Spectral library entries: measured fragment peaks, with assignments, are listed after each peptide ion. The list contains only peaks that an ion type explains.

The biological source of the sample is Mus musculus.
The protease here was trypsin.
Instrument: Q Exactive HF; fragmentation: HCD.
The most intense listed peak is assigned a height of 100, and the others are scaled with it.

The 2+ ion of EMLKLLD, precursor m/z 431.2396
- 134.045 | 23 [y1]
- 243.078 | 3 [b2-H2O]
- 247.129 | 10 [y2]
- 474.271 | 5 [a4]
- 502.266 | 33 [b4]
- 587.355 | 82 [a5]
- 601.402 | 44 [y5]
- 615.349 | 100 [b5]
- 728.438 | 14 [b6]
- 732.444 | 6 [y6]
Estimated confidence: high

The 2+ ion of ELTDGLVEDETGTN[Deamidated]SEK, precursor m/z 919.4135
- 129.103 | 27 [y1-H2O]
- 130.086 | 13 [y1-NH3]
- 147.113 | 26 [y1]
- 215.139 | 100 [a2]
- 225.124 | 25 [b2-H2O]
- 243.133 | 49 [b2]
- 258.146 | 14 [y2-H2O]
- 274.103 | 47 [int TDG]
- 286.140 | 15 [int DGL]
- 326.171 | 29 [b3-H2O]
- 344.183 | 30 [b3]
- 363.188 | 60 [y3]
- 387.188 | 14 [int LTDG]
- 441.198 | 11 [b4-H2O]
- 478.216 | 50 [y4]
- 498.220 | 47 [b5-H2O]
- 516.231 | 13 [b5]
- 579.259 | 16 [y5]
- 611.305 | 17 [b6-H2O]
- 636.286 | 27 [y6]
- 737.333 | 26 [y7]
- 866.380 | 14 [y8]
- 981.399 | 23 [y9]
- 1092.442 | 15 [y10-H2O]
- 1110.442 | 42 [y10]
- 1209.515 | 41 [y11]
Estimated confidence: very high

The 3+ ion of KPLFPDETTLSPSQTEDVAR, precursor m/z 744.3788
- 120.081 | 42 [imm(F)]
- 143.118 | 15 [int VA-CO]
- 157.097 | 25 [int SP-CO]
- 167.082 | 11 [int SP-H2O]
- 171.113 | 11 [int VA]
- 173.128 | 65 [int LS-CO]
- 175.119 | 55 [y1]
- 183.113 | 11 [int LS-H2O]
- 183.149 | 23 [int PL-CO]
- 185.092 | 26 [int SP]
- 187.144 | 19 [int TL-CO]
- 197.129 | 13 [int TL-H2O]
- 201.123 | 45 [int LS]
- 211.144 | 20 [int PL]
- 213.087 | 21 [int PD]
- 215.139 | 22 [int TL]
- 216.098 | 10 [int SQ]
- 226.155 | 10 [b2]
- 235.145 | 10 [b4-NH3^2]
- 341.184 | 10 [b6-NH3^2]
- 342.131 | 16 [int PDE]
- 345.224 | 26 [y3]
- 358.213 | 10 [int PLF]
- 400.184 | 10 [int SPSQ]
- 460.253 | 14 [y4]
- 486.308 | 22 [b4]
- 501.747 | 40 [y9^2]
- 589.295 | 14 [y5]
- 690.340 | 39 [y6]
- 800.389 | 23 [y7-H2O]
- 801.382 | 18 [y7-NH3]
- 818.407 | 18 [y7]
- 905.435 | 39 [y8]
- 984.477 | 13 [y9-H2O]
- 1002.484 | 100 [y9]
- 1011.514 | 17 [b9-H2O]
- 1029.522 | 18 [b9]
- 1089.518 | 28 [y10]
- 1229.642 | 14 [b11]
Estimated confidence: very high